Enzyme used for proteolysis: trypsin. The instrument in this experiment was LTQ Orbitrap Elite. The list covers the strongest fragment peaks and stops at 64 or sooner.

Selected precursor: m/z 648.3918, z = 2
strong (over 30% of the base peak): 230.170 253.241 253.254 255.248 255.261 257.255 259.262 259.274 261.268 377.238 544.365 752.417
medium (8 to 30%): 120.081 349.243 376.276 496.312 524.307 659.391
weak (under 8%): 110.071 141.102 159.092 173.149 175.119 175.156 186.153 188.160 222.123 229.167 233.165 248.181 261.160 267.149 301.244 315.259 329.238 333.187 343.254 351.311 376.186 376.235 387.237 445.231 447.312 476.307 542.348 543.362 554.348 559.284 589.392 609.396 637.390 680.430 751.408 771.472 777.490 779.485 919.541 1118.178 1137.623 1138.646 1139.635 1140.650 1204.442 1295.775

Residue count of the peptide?
Residue count: 7.

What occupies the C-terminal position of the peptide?
Lysine, i.e. K.

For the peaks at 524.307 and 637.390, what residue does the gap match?
Observed 113.083, residue mass 113.084, matched to leucine or isoleucine (L/I).

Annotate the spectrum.
120.08 is F immonium, 230.17 is tag ion, 349.24 is a1, 376.19 is internal FID, 376.28 is y1, 377.24 is b1, 447.31 is y2, 496.31 is a2, 524.31 is b2, 544.37 is y3, 609.40 is a3, 637.39 is b3, 659.39 is y4, 752.42 is b4, 919.54 is y6, 1295.78 is precursor

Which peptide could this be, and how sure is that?
[TMT6plex]-FFIDPAK[TMT6plex] (98%)

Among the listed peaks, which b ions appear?
b1, b2, b3 and b4.

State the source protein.
H/ACA ribonucleoprotein complex subunit (MGAL_10B022677, A0A8B6EHI7), residues 125 to 131.

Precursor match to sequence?
Taking 648.3918 as the calculated m/z, the error equals 0.0 ppm.

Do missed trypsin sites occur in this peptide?
There are none.